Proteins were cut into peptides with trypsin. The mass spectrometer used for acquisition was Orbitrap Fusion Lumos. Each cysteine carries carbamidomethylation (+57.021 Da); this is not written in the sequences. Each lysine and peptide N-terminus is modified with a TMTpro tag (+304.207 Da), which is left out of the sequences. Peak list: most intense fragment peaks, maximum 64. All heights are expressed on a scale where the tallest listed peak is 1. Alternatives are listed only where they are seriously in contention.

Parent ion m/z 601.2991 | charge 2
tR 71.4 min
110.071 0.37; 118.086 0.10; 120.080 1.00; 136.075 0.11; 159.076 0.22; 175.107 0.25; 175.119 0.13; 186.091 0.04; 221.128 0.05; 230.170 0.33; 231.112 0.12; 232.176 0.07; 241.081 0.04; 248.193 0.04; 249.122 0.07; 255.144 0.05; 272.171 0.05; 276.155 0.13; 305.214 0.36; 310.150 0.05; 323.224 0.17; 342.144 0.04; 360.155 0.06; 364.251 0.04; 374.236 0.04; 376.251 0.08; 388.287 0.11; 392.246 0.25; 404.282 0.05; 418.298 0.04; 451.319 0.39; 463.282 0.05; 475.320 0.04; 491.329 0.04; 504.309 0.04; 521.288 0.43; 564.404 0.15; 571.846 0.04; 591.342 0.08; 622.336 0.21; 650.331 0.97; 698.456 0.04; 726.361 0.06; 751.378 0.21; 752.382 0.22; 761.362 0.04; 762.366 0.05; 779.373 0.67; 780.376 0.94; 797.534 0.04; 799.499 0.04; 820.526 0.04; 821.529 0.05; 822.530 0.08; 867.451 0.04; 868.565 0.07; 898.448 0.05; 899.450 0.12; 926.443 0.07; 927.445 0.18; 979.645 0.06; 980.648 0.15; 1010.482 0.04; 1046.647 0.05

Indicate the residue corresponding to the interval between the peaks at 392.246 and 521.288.
The gap equals 129.042 and corresponds to glutamate (E), which has a residue mass of 129.043.

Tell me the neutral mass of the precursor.
1200.584 Da, obtained as 2 × (m/z − 1.00728).

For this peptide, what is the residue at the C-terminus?
Valine [V].

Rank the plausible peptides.
SEEEFTGV, high

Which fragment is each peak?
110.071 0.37 [?]; 118.086 0.10 [y1]; 120.080 1.00 [F immonium]; 136.075 0.11 [?]; 159.076 0.22 [TG internal]; 175.107 0.25 [y2]; 175.119 0.13 [?]; 186.091 0.04 [?]; 221.128 0.05 [FT-CO internal]; 230.170 0.33 [?]; 231.112 0.12 [FT-H2O internal]; 232.176 0.07 [?]; 241.081 0.04 [?]; 248.193 0.04 [?]; 249.122 0.07 [FT internal]; 255.144 0.05 [?]; 272.171 0.05 [?]; 276.155 0.13 [y3]; 305.214 0.36 [cleaved tag]; 310.150 0.05 [?]; 323.224 0.17 [?]; 342.144 0.04 [?]; 360.155 0.06 [?]; 364.251 0.04 [a1]; 374.236 0.04 [?]; 376.251 0.08 [?]; 388.287 0.11 [?]; 392.246 0.25 [b1]; 404.282 0.05 [?]; 418.298 0.04 [?]; 451.319 0.39 [?]; 463.282 0.05 [?]; 475.320 0.04 [?]; 491.329 0.04 [?]; 504.309 0.04 [?]; 521.288 0.43 [b2]; 564.404 0.15 [?]; 571.846 0.04 [?]; 591.342 0.08 [?]; 622.336 0.21 [a3]; 650.331 0.97 [b3]; 698.456 0.04 [?]; 726.361 0.06 [?]; 751.378 0.21 [a4]; 752.382 0.22 [?]; 761.362 0.04 [b4-H2O]; 762.366 0.05 [?]; 779.373 0.67 [b4]; 780.376 0.94 [?]; 797.534 0.04 [?]; 799.499 0.04 [?]; 820.526 0.04 [?]; 821.529 0.05 [?]; 822.530 0.08 [?]; 867.451 0.04 [?]; 868.565 0.07 [?]; 898.448 0.05 [a5]; 899.450 0.12 [?]; 926.443 0.07 [b5]; 927.445 0.18 [?]; 979.645 0.06 [?]; 980.648 0.15 [?]; 1010.482 0.04 [?]; 1046.647 0.05 [?]

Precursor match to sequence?
Theoretical m/z = 601.2990, thus error = +0.1 ppm.